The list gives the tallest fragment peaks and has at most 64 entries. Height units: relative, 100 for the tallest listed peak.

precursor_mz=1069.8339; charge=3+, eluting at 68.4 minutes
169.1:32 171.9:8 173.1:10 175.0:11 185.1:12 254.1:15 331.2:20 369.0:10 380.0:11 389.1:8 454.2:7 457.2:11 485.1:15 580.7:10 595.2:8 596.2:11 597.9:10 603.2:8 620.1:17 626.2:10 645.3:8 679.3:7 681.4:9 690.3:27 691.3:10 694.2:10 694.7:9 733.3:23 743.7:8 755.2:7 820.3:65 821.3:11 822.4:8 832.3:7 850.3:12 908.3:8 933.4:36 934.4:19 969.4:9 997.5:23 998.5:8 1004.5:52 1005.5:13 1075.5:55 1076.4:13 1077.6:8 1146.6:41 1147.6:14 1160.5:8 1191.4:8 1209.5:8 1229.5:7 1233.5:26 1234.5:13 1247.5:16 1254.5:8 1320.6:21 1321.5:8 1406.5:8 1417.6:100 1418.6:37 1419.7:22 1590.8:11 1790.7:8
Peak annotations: y14+ (1417.6), y7+ (820.3), y10+ (1075.5), y9+ (1004.5), y11+ (1146.6), y14+ M+1 (1418.6), y8+ (933.4), a2+ (169.1), b7+ (690.3), y12+ (1233.5), y6+ (733.3), b9+ (997.5), y13+ (1320.6), y3+ (331.2), y8+ M+1 (934.4), y5+ (620.1), b11+ (1247.5), b3+ (254.1), y11+ M+1 (1147.6), y12+ M+1 (1234.5), y10+ M+1 (1076.4), y9+ M+1 (1005.5), b4++ (185.1), b8+ (850.3), y7+ M+1 (821.3), y1+ (175.0), b10++ (580.7), b7+ M+1 (691.3), b4+ (369.0), a9+ (969.4), b10+ (1160.5), y13+ M+1 (1321.5), b9+ M+1 (998.5), b17+ (1790.7), y5-NH3+ (603.2), b8-H2O+ (832.3), a5+ (454.2)
Proposed peptide: PVGDLAHC(+57.02)FYSGTVNGDPSSAAALSLC(+57.02)EGVR (0.99)
Modifications: carbamidomethylation on C8 and carbamidomethylation on C27
Molecular formula: C136H211N39O47S2
Calculated monoisotopic mass: 3206.4761 Da
Precursor error: +1.2 ppm
Share of listed intensity explained: 76%
Backbone bonds with an ion: 19 of 30
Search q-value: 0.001
Measured neutral mass: 3206.480 Da
Order not fixed by the main ion series: P1-G3, L5-H7, G12-D17, C27-E28, G29-V30

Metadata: For digestion, trypsin was used. Ions fragmented via HCD. The fragment scans are low resolution (about ±0.5 m/z).